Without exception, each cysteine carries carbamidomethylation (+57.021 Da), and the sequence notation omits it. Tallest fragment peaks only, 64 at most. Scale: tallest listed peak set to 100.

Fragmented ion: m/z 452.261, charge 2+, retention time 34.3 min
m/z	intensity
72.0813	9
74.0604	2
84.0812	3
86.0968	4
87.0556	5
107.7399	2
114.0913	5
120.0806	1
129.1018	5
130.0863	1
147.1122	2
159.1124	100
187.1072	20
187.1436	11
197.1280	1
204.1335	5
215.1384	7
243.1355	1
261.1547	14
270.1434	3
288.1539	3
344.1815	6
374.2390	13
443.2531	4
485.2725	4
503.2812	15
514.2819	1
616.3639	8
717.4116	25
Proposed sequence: SVTLELGGK
Estimated confidence: high, 99%
Could also be: none in contention
Modified residues: none | Chemical formula: C39H70N10O14 | Theoretical neutral mass: 902.5073 Da | Bond coverage: 7 of 8 | Protein: aldehyde dehydrogenase (NAD(+)) (ASPBRDRAFT_33923, A0A1L9U790) | Location: 256-264
Annotation: 159.1124: a2; 717.4116: y7; 187.1072: b2; 503.2812: y5; 261.1547: y3; 374.2390: y4; 187.1436: TL-CO internal; 72.0813: immonium V; 616.3639: y6; 215.1384: TL internal; 344.1815: TLE internal; 129.1018: y1-H2O; 204.1335: y2; 485.2725: y5-H2O; 86.0968: immonium L/I; 443.2531: precursor-H2O++; 288.1539: b3; 270.1434: b3-H2O; 84.0812: immonium K-NH3; 147.1122: y1; 74.0604: immonium T; 130.0863: y1-NH3; 197.1280: TL-H2O internal; 243.1355: y5-H2O++

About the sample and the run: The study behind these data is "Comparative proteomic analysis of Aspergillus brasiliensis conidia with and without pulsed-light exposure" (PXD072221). The material is from Aspergillus brasiliensis CBS 101740. The sample: strain: CBS 101740; material: conidia; treatment: pulsed light; dose: 1.24 J/cm2. Enzyme used for proteolysis: trypsin. The measurements were made on Q Exactive HF.